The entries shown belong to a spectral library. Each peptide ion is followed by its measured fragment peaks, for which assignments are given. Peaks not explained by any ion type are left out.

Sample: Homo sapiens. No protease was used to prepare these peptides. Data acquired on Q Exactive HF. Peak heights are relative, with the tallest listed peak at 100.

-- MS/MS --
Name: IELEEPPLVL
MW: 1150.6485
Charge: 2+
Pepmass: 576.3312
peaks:
84.045 / 27 "imm E-H2O" | 86.097 / 100 "imm L/I" |
102.055 / 12 "imm E" | 132.102 / 20 "y1" |
215.139 / 6 "a2" | 231.169 / 10 "y2" |
243.133 / 15 "b2" | 308.197 / 13 "internal-PPL" |
372.177 / 4 "internal-ELE" | 407.266 / 4 "internal-PPLV" |
538.362 / 9 "y5" | 614.299 / 8 "b5" |
711.352 / 8 "b6" | 921.479 / 4 "b8"
Confidence: confident

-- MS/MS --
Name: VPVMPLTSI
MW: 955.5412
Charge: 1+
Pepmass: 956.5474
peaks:
70.066 / 100 "imm P" | 72.081 / 36 "imm V" |
86.097 / 32 "imm L/I" | 104.053 / 5 "imm M" |
132.102 / 3 "y1" | 169.133 / 29 "a2" |
171.076 / 9 "internal-TS-H2O" | 183.149 / 31 "internal-PL-CO" |
189.087 / 21 "internal-TS" | 197.128 / 82 "b2" |
203.122 / 3 "internal-VM-CO" | 211.144 / 47 "internal-PL" |
215.139 / 7 "internal-LT" | 219.134 / 8 "y2" |
229.100 / 5 "internal-MP" | 231.116 / 4 "internal-VM" |
268.203 / 6 "a3" | 294.180 / 17 "internal-PLT-H2O" |
296.197 / 55 "b3" | 302.172 / 5 "y3-H2O" |
312.191 / 42 "internal-PLT" | 320.182 / 22 "y3" |
328.168 / 46 "internal-PVM" | 342.184 / 15 "internal-MPL" |
425.219 / 12 "internal-PVMP" | 427.236 / 28 "b4" |
443.231 / 9 "internal-MPLT" | 512.311 / 11 "y5-H2O" |
524.290 / 7 "b5" | 530.318 / 46 "y5" |
538.304 / 7 "internal-PVMPL" | 637.373 / 5 "b6" |
639.351 / 4 "internal-PVMPLT" | 661.358 / 10 "y6"
Confidence: confident

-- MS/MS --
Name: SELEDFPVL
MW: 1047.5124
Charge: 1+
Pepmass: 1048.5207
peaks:
84.045 / 23 "imm E-H2O" | 86.097 / 100 "imm L/I" |
102.055 / 21 "imm E" | 120.081 / 61 "imm F" |
217.081 / 94 "b2" | 231.169 / 15 "y2" |
302.172 / 9 "a3" | 328.222 / 79 "y3" |
330.165 / 31 "b3" | 340.148 / 8 "internal-LED-H2O" |
358.160 / 66 "internal-LED" | 360.153 / 15 "internal-DFP" |
459.210 / 9 "b4" | 475.289 / 15 "y4" |
574.235 / 20 "b5"
Confidence: confident

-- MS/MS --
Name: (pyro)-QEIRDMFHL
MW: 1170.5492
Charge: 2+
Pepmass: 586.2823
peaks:
84.045 / 4 "a1" | 86.097 / 28 "imm L/I" |
101.072 / 2 "imm Q" | 102.055 / 2 "imm E" |
104.053 / 3 "imm M" | 110.072 / 100 "imm H" |
120.081 / 16 "imm F" | 132.102 / 3 "y1" |
251.150 / 4 "y2-H2O" | 257.139 / 2 "internal-FH-CO" |
269.161 / 13 "y2" | 285.135 / 2 "internal-FH" |
313.152 / 2 "b5++" | 608.268 / 2 "b5-NH3" |
625.294 / 12 "b5" | 728.343 / 3 "a6" |
756.335 / 11 "b6" | 875.408 / 26 "a7" |
903.403 / 23 "b7"
Confidence: confident